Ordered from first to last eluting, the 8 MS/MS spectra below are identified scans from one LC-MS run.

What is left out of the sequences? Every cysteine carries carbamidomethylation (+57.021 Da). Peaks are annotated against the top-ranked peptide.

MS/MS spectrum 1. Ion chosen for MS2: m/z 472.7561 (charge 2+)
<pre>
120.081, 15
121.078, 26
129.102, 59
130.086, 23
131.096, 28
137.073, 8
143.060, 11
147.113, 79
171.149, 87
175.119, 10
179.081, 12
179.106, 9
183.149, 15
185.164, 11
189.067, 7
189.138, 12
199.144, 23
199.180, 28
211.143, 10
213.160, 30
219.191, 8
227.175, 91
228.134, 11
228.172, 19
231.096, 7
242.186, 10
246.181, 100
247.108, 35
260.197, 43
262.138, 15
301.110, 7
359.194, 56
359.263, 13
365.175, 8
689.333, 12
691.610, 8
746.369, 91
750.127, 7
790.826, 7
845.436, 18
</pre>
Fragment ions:
mz,ion
147.113,y1 +K
246.181,y2 +V
746.369,y7
845.436,y8 +V
199.144,b2 +VV
129.102,y1-18
130.086,y1-17
365.175,y7-17^2
171.149,a2
228.172,a3
Leading candidate: VVGQDEAVK [almost certain]
Protein: Clp R domain-containing protein (LOC112279976, A0A2K1KV10); Species: Physcomitrium patens

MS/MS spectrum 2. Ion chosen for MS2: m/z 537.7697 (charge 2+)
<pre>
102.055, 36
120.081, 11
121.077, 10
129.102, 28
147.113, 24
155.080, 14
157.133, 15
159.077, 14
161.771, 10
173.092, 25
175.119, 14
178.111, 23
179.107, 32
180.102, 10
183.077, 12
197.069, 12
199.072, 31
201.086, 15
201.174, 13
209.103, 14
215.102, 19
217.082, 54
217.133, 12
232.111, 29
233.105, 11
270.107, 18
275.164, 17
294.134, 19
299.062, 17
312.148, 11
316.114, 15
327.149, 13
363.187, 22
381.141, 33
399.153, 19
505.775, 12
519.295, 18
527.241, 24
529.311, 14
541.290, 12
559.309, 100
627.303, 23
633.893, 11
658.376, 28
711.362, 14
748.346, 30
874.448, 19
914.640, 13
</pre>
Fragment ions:
mz,ion
147.113,y1 +K
363.187,y3 +SE
559.309,y5 +PV
658.376,y6 +V
874.448,y8 +SE
201.086,b2 +EA
129.102,y1-18
541.290,y5-18
183.077,b2-18
270.107,b3-18
399.153,b4-18
102.055,a1
173.092,a2
Leading candidate: EASEVPVSEK [almost certain]
Protein: Uncharacterized protein (LOC112275113, A9SP58); Species: Physcomitrium patens

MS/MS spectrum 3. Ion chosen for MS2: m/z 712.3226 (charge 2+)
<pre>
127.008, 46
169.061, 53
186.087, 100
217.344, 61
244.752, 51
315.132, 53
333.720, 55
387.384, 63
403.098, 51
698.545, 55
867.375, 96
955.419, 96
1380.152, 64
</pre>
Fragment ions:
mz,ion
867.375,y8
186.087,b2 +AN
315.132,b3 +E
169.061,b2-17
Leading candidate: ANEELNAEYADGK [highly likely]
Protein: NAD(P)H-hydrate epimerase (LOC112279055, A0A7I4D2Z9); Species: Physcomitrium patens

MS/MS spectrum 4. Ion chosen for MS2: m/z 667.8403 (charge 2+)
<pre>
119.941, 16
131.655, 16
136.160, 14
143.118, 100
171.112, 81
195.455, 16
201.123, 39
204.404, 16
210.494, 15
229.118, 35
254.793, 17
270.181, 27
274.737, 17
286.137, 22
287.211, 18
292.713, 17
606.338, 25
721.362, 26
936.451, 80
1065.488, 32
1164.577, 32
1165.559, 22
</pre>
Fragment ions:
mz,ion
606.338,y5
721.362,y6 +D
936.451,y8 +NT
1065.488,y9 +E
1164.577,y10 +V
171.112,b2 +AV
270.181,b3 +V
143.118,a2
201.123,int(VE-28)
229.118,int(VE)
286.137,int(DAV)
Leading candidate: AVVENTDAVFNR [highly likely]
Protein: Sucrose-phosphatase (LOC112275244, Q45FX0); Species: Physcomitrium patens

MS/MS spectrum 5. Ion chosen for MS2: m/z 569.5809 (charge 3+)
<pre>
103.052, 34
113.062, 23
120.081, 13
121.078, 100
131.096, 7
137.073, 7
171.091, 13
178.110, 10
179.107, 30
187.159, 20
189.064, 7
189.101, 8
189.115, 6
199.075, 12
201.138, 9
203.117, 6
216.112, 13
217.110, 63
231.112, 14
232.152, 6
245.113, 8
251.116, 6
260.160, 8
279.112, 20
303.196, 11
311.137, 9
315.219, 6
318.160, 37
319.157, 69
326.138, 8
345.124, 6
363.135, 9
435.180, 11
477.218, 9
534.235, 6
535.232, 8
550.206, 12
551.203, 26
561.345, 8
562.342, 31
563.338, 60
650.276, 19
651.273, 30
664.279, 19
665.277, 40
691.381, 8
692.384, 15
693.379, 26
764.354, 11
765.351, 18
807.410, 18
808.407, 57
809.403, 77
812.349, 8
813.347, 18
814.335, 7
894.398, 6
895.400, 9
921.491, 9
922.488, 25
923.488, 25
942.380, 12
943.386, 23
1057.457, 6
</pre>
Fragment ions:
mz,ion
765.351,y6
894.398,y7 +E
1057.457,y8 +Y
650.276,b5
813.347,b6 +Y
942.380,b7 +E
Leading candidate: M[+15.9949]YLPEYEDTESWK [highly likely]
Protein: cytokinin dehydrogenase (LOC112276425, A0A2K1IGQ7); Species: Physcomitrium patens

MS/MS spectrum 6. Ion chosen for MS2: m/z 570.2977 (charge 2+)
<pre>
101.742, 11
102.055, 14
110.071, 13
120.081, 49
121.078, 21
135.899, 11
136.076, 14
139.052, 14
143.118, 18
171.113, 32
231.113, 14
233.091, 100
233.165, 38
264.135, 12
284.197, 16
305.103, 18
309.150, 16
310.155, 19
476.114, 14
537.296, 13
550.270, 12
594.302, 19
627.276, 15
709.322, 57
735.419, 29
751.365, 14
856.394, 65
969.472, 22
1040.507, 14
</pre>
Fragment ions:
mz,ion
594.302,y5
709.322,y6 +D
856.394,y7 +F
969.472,y8 +I
1040.507,y9 +A
171.113,b2 +VA
284.197,b3 +I
143.118,a2
120.081,Imm-F
Leading candidate: VAIFDGSFQR [almost certain]
Protein: protein disulfide-isomerase (LOC112294961, A9RDR2); Species: Physcomitrium patens

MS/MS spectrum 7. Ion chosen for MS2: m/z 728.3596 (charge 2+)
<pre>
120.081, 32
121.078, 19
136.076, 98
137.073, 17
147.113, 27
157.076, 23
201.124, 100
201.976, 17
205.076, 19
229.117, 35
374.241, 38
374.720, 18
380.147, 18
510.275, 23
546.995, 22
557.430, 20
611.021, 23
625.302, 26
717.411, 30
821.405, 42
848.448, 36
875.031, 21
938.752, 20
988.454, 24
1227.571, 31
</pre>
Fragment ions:
mz,ion
147.113,y1 +K
374.241,y3 +VQ
717.411,y6 +ETI
848.448,y7 +M
1227.571,y10 +YDT
229.117,b2 +EV
201.124,a2
136.076,Imm-Y
Leading candidate: EVYDTMETIVQK [highly likely]

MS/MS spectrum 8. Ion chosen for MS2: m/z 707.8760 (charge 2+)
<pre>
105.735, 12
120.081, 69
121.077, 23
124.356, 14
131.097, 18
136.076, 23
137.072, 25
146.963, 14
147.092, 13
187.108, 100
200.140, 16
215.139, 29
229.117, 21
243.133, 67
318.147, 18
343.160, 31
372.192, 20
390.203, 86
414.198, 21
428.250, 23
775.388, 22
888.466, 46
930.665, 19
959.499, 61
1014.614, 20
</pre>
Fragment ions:
mz,ion
775.388,y7
888.466,y8 +L
959.499,y9 +A
229.117,b2 +ID
343.160,b3 +N
428.250,y4-18
414.198,int(DNLA)
Leading candidate: IDNLALEAEGELK [highly likely]
Protein: Inositol-pentakisphosphate 2-kinase (LOC112287501, A0A2K1LB59); Species: Physcomitrium patens

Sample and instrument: Derived from Physcomitrium patens. The study asks how loss of the plastid/mitochondrial glutathione reductase GR1 affects the moss proteome and redox balance. Wild-type background (redox sensor line) and gr1 knockout protonema were metabolically labelled with 15N and mixed, under low light or after 1 h of high light, with one label swap per light condition. Sample details: material: protonema; treatment: low light; mixed genotypes: wild type background (plastid roGFP2 sensor line) and gr1 knockout. For digestion, trypsin was used. The instrument in this experiment was Q Exactive; ions were fragmented by HCD.